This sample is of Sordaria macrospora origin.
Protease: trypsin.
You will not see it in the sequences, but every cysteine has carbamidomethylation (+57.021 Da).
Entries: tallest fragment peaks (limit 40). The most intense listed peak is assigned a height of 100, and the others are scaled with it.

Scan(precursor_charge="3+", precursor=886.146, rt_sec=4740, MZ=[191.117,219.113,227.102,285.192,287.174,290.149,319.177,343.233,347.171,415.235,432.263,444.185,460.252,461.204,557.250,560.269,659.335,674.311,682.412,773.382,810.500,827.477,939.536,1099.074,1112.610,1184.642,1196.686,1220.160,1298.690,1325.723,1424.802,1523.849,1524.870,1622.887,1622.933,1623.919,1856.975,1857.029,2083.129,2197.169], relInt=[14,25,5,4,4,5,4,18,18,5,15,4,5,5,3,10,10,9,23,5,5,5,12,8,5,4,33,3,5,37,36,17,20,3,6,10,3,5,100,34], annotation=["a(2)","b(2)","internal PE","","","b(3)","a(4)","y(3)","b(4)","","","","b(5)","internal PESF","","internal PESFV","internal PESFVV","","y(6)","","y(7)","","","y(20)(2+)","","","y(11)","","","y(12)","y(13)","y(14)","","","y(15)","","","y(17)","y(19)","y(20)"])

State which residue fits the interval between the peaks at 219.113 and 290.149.
The spacing comes out at 71.036. That corresponds to alanine (A), residue mass 71.037.

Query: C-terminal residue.
K (lysine).

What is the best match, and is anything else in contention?
* FAAGINPESFVVVEGTVEKPLEPVK [0.99]

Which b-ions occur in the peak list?
b2, b3, b4 and b5.

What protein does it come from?
Aspartate--tRNA ligase, cytoplasmic (SMACR_00193, A0A8S9A0Y6), residues 161 to 185.

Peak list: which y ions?
y3, y6, y7, y11, y12, y13, y14, y15, y17, y19 and y20.

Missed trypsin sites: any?
Missed cleavages: none.